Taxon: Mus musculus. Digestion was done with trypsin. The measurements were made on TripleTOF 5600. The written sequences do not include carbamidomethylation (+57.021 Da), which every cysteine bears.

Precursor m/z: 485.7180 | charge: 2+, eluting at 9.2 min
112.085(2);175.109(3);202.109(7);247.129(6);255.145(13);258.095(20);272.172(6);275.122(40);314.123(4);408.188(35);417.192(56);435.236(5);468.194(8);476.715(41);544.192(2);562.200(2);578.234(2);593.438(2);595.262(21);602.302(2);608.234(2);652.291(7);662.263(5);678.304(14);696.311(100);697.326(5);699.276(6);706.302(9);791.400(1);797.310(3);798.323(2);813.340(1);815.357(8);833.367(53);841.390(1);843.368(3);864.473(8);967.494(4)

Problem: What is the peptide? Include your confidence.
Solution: HHTCYPR
Match probability: 99%
Lower-ranked matches: none found

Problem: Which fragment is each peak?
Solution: 272.172 is y2+, 435.236 is y3+, 595.262 is y4+, 696.311 is y5+, 833.367 is y6+, 417.192 is y6++, 275.122 is b2+, 699.276 is b5+, 255.145 is y2-NH3+, 578.234 is y4-NH3+, 678.304 is y5-H2O+, 815.357 is y6-H2O+, 408.188 is y6-H2O++, 247.129 is a2+, 476.715 is precursor-H2O++, 112.085 is R-NH3 immonium

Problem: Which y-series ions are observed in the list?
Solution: y2, y3, y4, y5 and y6.

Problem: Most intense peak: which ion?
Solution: You are looking at y5+ at m/z 696.311, which corresponds to the last 5 residues (TCYPR), charge 1+.

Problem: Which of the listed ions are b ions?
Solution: b2 and b5.